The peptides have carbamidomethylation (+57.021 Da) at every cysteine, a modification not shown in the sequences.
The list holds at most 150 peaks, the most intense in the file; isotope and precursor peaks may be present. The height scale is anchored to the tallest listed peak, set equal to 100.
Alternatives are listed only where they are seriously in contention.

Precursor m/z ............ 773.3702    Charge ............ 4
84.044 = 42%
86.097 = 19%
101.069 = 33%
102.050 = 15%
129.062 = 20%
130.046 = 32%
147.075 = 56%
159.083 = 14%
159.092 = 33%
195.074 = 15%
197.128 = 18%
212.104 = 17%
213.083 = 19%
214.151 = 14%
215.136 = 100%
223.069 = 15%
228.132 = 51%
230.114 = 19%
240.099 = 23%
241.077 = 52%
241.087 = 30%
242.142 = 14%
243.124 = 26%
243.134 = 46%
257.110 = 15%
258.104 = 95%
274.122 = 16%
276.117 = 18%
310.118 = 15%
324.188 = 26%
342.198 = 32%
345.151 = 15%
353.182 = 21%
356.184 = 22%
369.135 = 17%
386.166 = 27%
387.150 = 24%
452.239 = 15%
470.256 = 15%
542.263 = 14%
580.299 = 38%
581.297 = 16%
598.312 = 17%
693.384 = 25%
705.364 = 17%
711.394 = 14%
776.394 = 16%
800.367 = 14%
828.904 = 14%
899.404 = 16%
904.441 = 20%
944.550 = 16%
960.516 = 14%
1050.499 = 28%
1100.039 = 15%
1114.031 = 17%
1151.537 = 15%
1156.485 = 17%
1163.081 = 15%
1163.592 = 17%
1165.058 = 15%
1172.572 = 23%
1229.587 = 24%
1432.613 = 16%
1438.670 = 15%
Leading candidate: EIVQQLIDEYHAATRPDYISWGTQEQ, fairly high
Modified residues: none; Chemical formula: C137H204N36O46; Precursor error: -6.9 ppm; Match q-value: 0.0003; Protein: Tubulin gamma-1 chain (TUBG1, P23258); Location: 426-451; Organism: Homo sapiens; Precursor neutral mass: 3089.452 Da; Residues the ladder does not order: E1-I2, I7-Q24
Peak annotations: immonium E-H2O 84.044; immonium L/I 86.097; immonium Q 101.069; y1-NH3 130.046; y1 147.075; immonium W 159.092; a2 215.136; b2 243.134; y2-H2O 258.104; y2 276.117; b3-H2O 324.188; b3 342.198; int(WGT) 345.151; y3-H2O 386.166; y3-NH3 387.150; b4-H2O 452.239; b4 470.256; b5-H2O 580.299; b5-H2O M+1 581.297; b5 598.312; b6-H2O 693.384; b6 711.394; b20-H2O^2 1163.081; b20-H2O^2 M+1 1163.592

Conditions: The sample was prepared from Homo sapiens. Conditions of this sample: material: induced pluripotent stem cells; strain: 32R1-P32. The digesting enzyme was trypsin. Measured on TripleTOF 5600.